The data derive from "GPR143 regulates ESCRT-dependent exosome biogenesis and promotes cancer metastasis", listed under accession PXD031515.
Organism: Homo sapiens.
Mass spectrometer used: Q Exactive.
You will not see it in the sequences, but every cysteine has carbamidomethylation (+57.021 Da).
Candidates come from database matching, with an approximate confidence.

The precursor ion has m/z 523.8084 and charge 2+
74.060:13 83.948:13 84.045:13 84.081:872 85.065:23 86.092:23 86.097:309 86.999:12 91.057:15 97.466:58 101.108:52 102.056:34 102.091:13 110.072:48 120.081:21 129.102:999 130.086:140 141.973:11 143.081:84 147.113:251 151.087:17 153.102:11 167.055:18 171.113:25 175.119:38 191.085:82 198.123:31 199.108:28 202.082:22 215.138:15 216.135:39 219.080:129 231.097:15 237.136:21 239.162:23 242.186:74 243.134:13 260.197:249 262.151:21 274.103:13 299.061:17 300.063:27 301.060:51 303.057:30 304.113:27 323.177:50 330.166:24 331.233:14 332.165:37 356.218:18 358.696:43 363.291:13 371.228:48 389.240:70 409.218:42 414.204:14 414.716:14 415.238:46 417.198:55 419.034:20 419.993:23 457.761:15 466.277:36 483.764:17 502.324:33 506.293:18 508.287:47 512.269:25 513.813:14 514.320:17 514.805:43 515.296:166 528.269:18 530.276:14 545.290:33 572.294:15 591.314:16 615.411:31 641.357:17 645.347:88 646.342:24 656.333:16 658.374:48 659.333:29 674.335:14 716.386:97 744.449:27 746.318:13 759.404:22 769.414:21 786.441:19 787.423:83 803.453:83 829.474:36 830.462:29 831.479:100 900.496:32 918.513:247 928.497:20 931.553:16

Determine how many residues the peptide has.
Its length is 8 residues.

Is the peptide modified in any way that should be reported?
Nope.

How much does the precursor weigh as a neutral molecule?
Using (m/z − 1.00728) × 2, the mass is 1045.602 Da.

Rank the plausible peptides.
RMELKELK (85%)

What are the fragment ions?
imm E-18 84.05; imm K-17 84.08; imm L/I 86.10; imm K 101.11; imm E 102.06; y1-18 129.10; y1-17 130.09; y1 147.11; y2-18 242.19; y2 260.20; y3-18 371.23; y3 389.24; b4-18 512.27; p-18(2+) 514.81; p-17(2+) 515.30; b4 530.28; b5 658.37; b7 900.50
Likely co-fragmented peptide: [Acetyl]-LSSSELKLK (2+), giving b2 243.13; b3 330.17; b4 417.20; b6 659.33; b7 787.42